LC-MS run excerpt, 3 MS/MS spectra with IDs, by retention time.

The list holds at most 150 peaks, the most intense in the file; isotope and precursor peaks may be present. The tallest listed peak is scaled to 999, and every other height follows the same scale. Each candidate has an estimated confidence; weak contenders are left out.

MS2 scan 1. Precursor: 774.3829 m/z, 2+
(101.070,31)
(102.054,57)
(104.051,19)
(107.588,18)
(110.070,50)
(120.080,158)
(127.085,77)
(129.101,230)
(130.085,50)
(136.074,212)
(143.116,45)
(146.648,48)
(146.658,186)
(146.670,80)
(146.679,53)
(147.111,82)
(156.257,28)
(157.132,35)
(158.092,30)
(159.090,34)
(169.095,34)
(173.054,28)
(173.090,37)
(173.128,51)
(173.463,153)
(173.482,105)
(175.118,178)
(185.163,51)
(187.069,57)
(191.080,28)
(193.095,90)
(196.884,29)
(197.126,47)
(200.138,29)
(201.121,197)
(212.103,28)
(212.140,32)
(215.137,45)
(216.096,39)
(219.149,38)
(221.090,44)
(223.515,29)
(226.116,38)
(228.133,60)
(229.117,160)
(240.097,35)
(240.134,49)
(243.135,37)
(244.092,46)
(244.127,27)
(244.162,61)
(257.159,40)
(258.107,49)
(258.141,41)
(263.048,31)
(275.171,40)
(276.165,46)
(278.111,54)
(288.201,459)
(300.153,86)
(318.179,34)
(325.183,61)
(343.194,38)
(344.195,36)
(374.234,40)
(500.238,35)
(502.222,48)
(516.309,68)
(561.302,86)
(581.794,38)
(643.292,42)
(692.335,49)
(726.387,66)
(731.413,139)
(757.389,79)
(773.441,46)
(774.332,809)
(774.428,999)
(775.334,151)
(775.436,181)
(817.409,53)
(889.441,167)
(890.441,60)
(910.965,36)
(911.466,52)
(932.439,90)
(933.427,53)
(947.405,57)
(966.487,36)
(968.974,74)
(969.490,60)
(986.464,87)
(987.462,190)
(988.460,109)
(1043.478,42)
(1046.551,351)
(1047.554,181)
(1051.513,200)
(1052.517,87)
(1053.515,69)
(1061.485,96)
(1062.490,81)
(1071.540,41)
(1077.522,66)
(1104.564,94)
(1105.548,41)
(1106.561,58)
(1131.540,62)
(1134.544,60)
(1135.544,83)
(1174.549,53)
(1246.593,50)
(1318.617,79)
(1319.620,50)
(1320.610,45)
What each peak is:
mz,ion
147.111,y1
275.171,y2
374.234,y3
516.309,y5
817.409,y7
932.439,y8
1061.485,y9
1174.549,y10
1318.617,y12
229.117,b2
129.101,y1-18
130.085,y1-17
257.159,y2-18
1043.478,y9-18
201.121,a2
258.141,a3
101.070,Imm-Q
102.054,Imm-E
159.090,Imm-W
1062.490,y9 isotope
1319.620,y12 isotope
Putative peptide: VEGSLEDWDAAVQK selected as M+1
Match confidence: 0.90
Other possibilities: none found

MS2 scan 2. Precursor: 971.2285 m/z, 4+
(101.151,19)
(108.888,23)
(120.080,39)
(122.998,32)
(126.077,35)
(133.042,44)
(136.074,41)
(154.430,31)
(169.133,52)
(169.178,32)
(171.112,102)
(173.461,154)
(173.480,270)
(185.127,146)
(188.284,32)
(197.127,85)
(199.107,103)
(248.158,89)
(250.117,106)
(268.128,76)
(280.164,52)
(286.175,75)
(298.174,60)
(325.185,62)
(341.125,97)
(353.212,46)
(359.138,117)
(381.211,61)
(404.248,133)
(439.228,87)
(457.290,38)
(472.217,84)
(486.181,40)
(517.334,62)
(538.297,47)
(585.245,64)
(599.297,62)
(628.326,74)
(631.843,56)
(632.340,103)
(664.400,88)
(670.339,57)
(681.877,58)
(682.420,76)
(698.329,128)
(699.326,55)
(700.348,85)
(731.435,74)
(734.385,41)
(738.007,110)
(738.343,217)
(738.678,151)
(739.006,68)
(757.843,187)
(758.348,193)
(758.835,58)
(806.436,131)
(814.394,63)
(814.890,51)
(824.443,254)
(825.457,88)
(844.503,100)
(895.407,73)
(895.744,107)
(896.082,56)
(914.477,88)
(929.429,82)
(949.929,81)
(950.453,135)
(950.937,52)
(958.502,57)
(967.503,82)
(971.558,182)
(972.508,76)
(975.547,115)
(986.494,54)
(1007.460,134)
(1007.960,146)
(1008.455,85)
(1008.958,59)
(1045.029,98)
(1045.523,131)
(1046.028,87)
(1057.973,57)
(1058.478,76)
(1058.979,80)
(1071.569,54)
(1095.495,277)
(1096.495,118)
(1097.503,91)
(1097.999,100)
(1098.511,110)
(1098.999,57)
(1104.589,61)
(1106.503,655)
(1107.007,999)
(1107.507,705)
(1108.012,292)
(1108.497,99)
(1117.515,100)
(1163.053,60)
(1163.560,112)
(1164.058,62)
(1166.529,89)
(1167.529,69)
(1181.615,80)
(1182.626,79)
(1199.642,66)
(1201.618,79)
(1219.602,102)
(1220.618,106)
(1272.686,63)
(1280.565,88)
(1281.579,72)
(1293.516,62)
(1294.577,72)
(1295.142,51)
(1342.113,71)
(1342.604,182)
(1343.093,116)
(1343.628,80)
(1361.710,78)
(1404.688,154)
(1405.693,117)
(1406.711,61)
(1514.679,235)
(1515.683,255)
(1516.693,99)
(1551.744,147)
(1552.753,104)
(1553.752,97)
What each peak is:
mz,ion
1095.495,y9
1166.529,y10
1280.565,y11
1514.679,y13
757.843,y13(2+)
814.394,y14(2+)
949.929,y17(2+)
1007.460,y18(2+)
1057.973,y19(2+)
1106.503,y20(2+)
738.007,y20(3+)
1163.053,y21(2+)
1342.113,y24(2+)
185.127,b2
286.175,b3
682.420,b7
1199.642,b12
664.400,b7-18
967.503,b10-18
1181.615,b12-18
280.164,int(TPV-18)
298.174,int(TPV)
341.125,int(PTC(cam)-18)
359.138,int(PTC(cam))
472.217,int(PTC(cam)L)
486.181,int(PTN(deam)GD)
585.245,int(PTN(deam)GDV)
599.297,int(PVTVSD)
133.042,Imm-C(cam)
136.074,Imm-Y
738.343,y20(3+) isotope
738.678,y20(3+) 2nd isotope
739.006,y20(3+) 3rd isotope
758.348,y13(2+) isotope
814.890,y14(2+) isotope
1007.960,y18(2+) isotope
1008.455,y18(2+) 2nd isotope
1008.958,y18(2+) 3rd isotope
1058.478,y19(2+) isotope
1058.979,y19(2+) 2nd isotope
1096.495,y9 isotope
1097.503,y9 2nd isotope
1098.511,y9 3rd isotope
1107.007,y20(2+) isotope
1107.507,y20(2+) 2nd isotope
1108.012,y20(2+) 3rd isotope
1163.560,y21(2+) isotope
1164.058,y21(2+) 2nd isotope
1167.529,y10 isotope
1182.626,b12-18 isotope
1281.579,y11 isotope
1342.604,y24(2+) isotope
1515.683,y13 isotope
1516.693,y13 2nd isotope
Putative peptide: LATPVTVSDTITPTC(cam)LPTN(deam)GDVLPHNAPC(cam)YVTGWGR
Match confidence: 0.85
Other possibilities: none found

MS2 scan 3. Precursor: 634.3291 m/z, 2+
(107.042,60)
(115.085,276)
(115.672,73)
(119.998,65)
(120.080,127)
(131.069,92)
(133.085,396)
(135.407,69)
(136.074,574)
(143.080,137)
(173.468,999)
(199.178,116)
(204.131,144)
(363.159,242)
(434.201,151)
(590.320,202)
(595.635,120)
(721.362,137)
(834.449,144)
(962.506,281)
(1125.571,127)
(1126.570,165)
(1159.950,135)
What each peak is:
mz,ion
204.131,y2
590.320,y5
721.362,y6
834.449,y7
962.506,y9
1125.571,y10
143.080,b1
363.159,b3
434.201,b4
115.085,a1
136.074,Imm-Y
1126.570,y10 isotope
Putative peptide: (carb)-VYGALMWSLGK
Match confidence: 0.90
Other possibilities: none found

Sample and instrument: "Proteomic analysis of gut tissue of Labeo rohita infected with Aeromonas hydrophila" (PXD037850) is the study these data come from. Sample from Labeo rohita. Proteomic comparison of intestine tissue of Labeo rohita (rohu) infected with Aeromonas hydrophila versus PBS-injected controls, sampled 48 hours after challenge. Label-free discovery proteomics on four pooled samples per group, with targeted SRM validation. Sample details: material: intestine tissue; treatment: vehicle (PBS injection); time: 48 hours post infection. The digestion used trypsin. MS instrument: Orbitrap Fusion | fragmentation: HCD.